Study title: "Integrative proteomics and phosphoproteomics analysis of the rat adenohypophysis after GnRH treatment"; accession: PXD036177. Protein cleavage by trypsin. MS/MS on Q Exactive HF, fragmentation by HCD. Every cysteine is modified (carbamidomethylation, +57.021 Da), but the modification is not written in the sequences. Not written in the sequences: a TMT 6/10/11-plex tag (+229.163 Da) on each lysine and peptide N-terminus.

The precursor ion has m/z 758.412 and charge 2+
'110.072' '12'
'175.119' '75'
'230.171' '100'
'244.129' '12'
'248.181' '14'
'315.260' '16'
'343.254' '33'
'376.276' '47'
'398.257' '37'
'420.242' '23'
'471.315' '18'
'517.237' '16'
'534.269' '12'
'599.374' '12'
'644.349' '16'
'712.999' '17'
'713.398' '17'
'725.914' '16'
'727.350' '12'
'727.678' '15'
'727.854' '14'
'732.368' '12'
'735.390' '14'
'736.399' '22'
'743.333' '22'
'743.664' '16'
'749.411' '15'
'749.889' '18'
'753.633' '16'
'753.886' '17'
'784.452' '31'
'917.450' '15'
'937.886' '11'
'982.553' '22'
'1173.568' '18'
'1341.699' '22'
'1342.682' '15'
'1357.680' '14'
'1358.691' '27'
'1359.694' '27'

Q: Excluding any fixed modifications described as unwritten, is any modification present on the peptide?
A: Nope.

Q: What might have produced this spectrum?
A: {"LQQGGAPTPFDR": "99%"}

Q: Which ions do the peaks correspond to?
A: y1+ (175.119); y4+ (534.269); y6+ (732.368); y9+ (917.450); y11+ (1173.568); b1+ (343.254); b2+ (471.315); b3+ (599.374); b6+ (784.452); b8+ (982.553); b11+ (1341.699); y4-NH3+ (517.237); a1+ (315.260); parent-H2O++ (749.411); tag ion (230.171)

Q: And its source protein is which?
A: ATP-dependent 6-phosphofructokinase, liver type (Pfkl, P30835), residues 661 to 672.